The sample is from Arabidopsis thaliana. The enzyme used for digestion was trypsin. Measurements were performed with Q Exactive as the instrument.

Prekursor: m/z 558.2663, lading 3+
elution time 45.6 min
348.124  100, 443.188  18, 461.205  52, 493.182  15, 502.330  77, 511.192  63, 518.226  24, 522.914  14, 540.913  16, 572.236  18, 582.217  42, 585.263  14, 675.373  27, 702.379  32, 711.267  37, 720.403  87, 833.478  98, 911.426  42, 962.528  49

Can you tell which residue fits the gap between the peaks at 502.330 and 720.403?
With a residue mass of 218.069, tryptophan (W) with dioxidation matches the gap of 218.073.

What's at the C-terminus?
It is lysine (K).

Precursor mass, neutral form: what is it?
Applying (m/z − 1.00728) × 3 yields 1671.777 Da.

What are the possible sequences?
M(ox)AEYAEELW(diox)ELLK 90%

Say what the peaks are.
{"y4": 502.330, "y5": 720.403, "y6": 833.478, "y7": 962.528, "b3": 348.124, "b4": 511.192, "b5": 582.217, "b6": 711.267, "y5-H2O": 702.379, "b4-H2O": 493.182, "b5-CH4SO": 518.226, "int(ELW(diox))": 461.205}

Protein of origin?
Ferredoxin--NADP reductase, leaf isozyme 1, chloroplastic (LFNR1, Q9FKW6), residues 297 to 309; the same sequence is also encoded elsewhere (other genes: 4).

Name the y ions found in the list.
y4, y5, y6 and y7.

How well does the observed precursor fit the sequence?
theoretical_mz=558.2640; error=+4.1 ppm.